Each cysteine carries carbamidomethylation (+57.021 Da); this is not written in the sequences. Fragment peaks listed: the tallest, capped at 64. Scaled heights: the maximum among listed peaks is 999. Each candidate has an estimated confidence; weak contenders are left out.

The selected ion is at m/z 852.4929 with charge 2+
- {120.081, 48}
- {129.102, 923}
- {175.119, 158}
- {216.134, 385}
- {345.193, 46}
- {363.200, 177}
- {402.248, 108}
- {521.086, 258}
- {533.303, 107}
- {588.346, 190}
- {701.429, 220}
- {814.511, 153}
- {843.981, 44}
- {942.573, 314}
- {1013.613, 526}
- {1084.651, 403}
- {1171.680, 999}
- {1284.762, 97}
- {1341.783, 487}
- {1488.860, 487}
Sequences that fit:
1. SKFGLSAAQLLSVVQR (tentative)
2. SKFGLSAAQLISVVQR (tentative)
Mass alone cannot separate the I and L versions.
Observed mass: 1702.971 Da
Peak assignments, assuming the first:
120.081: imm F
175.119: y1
216.134: b2
345.193: b3-H2O
363.200: b3
402.248: y3
533.303: b5
588.346: y5
701.429: y6
814.511: y7
843.981: precursor-NH3++
942.573: y8
1013.613: y9
1084.651: y10
1171.680: y11
1284.762: y12
1341.783: y13
1488.860: y14

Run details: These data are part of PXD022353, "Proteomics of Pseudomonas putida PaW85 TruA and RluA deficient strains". This one is from Pseudomonas putida KT2440. Recorded for this sample: strain: PaW85 (KT2440 isogenic); material: whole cells; genotype: truA deletion; medium: M9 glucose + casamino acids; time: mid-log phase. Proteolysis: trypsin. The mass spectrometer used for acquisition was LTQ Orbitrap XL.